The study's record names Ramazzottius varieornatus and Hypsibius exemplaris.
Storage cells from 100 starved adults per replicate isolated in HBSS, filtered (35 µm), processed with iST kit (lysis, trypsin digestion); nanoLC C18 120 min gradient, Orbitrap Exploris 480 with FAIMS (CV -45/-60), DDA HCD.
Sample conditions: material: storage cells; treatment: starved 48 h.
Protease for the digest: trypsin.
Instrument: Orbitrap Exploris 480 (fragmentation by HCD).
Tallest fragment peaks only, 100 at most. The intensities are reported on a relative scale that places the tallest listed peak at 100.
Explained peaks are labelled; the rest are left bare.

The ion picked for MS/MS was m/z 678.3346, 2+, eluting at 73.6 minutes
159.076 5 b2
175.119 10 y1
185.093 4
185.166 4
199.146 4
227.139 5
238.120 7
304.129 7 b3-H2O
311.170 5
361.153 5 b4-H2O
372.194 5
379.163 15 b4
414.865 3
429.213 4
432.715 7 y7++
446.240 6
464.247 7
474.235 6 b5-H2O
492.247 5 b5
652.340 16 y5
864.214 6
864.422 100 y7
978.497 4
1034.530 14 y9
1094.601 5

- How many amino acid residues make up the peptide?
  12 residues in total.

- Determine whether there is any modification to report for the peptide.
  The answer is no.

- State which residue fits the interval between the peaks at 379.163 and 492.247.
  Gap 113.084: leucine or isoleucine (L/I), residue mass 113.084.

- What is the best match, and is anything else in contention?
  GTYGLPDSNYIR (confidence 0.99)

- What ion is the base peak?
  The ion observed at m/z 864.422 is y7. It represents the last 7 residues (PDSNYIR), charge 1+.

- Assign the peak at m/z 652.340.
  m/z 652.340 is y5: the last 5 residues (SNYIR), charge 1+.

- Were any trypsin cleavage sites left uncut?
  No site was missed.